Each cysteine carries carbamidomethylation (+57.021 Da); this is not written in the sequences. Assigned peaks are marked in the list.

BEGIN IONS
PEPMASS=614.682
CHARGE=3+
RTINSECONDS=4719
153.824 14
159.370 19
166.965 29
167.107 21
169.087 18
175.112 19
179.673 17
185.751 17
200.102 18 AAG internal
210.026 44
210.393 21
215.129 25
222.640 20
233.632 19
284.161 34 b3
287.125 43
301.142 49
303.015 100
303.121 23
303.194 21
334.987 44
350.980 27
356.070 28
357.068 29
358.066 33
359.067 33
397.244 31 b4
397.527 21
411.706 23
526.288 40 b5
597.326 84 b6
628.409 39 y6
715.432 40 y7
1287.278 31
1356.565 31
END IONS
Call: (ac)-VAAIEAIAAGFASPSALLK, probability 40%
Neutral mass: 1841.024 Da

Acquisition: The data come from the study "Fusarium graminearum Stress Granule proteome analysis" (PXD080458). Source organism: Fusarium graminearum. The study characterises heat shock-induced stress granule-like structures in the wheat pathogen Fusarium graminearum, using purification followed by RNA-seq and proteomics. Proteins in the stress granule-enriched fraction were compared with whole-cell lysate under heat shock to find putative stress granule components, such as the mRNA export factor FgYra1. Sample details: extract: stress granule-enriched fraction. The protease used was trypsin. Instrument | Q Exactive.